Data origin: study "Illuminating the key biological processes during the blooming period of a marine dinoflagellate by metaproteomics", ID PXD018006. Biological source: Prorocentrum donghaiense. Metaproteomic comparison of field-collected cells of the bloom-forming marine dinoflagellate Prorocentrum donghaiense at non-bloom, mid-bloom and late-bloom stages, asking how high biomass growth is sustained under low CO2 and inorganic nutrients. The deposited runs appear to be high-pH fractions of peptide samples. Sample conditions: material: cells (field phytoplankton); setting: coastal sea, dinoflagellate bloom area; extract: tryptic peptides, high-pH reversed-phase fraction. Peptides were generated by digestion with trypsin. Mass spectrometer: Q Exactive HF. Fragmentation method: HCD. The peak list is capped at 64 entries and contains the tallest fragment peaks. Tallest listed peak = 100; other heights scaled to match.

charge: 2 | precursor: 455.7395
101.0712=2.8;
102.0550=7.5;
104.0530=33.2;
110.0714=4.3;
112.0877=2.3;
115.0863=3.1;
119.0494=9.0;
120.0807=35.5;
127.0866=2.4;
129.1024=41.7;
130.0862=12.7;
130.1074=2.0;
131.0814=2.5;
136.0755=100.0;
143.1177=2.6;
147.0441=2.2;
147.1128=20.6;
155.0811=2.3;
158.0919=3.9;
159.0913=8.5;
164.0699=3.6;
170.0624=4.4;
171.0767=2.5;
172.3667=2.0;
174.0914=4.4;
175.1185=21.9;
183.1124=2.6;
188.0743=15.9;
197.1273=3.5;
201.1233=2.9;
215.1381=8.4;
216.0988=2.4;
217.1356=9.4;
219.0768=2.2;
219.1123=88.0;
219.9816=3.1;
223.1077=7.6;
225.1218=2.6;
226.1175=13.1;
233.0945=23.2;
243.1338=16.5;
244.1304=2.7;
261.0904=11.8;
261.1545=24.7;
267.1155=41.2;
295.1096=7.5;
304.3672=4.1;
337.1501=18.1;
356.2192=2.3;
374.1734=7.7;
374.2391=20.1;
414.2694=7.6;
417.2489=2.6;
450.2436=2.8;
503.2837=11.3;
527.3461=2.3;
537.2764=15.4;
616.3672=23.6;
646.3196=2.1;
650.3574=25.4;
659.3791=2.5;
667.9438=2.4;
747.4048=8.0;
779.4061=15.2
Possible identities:
- YMIELNK	95%
Mods: none
Chemical formula: C41H67N9O12S
Precursor mass error: +1.6 ppm
Explained intensity: 46%
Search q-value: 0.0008
Observed mass: 909.464 Da
Annotation: Imm-E at 102.0550, Imm-M at 104.0530, y1-H2O at 129.1024, y1-NH3 at 130.0862, y1-H2O 13C at 130.1074, Imm-Y at 136.0755, y1 at 147.1128, y2-NH3 at 244.1304, y2 at 261.1545, a2 at 267.1155, b2 at 295.1096, internal IEL at 356.2192, internal MIE at 374.1734, y3 at 374.2391, y4 at 503.2837, y5 at 616.3672, y6 at 747.4048